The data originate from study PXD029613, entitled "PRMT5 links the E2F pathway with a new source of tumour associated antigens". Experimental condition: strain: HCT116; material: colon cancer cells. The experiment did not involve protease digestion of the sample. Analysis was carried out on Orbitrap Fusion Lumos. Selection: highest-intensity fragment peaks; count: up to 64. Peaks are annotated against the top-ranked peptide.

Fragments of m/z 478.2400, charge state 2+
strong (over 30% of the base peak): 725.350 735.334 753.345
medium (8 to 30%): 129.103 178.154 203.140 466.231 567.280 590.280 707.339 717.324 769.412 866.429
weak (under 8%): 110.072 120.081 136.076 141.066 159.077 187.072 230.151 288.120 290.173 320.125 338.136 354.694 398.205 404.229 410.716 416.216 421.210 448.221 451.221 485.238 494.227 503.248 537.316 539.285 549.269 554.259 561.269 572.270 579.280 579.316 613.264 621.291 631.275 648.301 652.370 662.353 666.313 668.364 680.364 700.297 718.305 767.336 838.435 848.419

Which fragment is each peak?
immonium Y	136.076
a2	159.077
b2	187.072
y2	203.140
int. TK	230.151
b3	288.120
int. SSY-H2O	320.125
int. SSY	338.136
b4-H2O	398.205
b4	416.216
int. SSYI	451.221
int. KSSY	466.231
b5-H2O	485.238
b5	503.248
b6-H2O	572.270
b6	590.280
y6	668.364
a7	725.350
b7-H2O	735.334
b7	753.345
y7	769.412
a8	838.435
b8-H2O	848.419
b8	866.429

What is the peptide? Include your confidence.
1. GETKSSYIA 0.99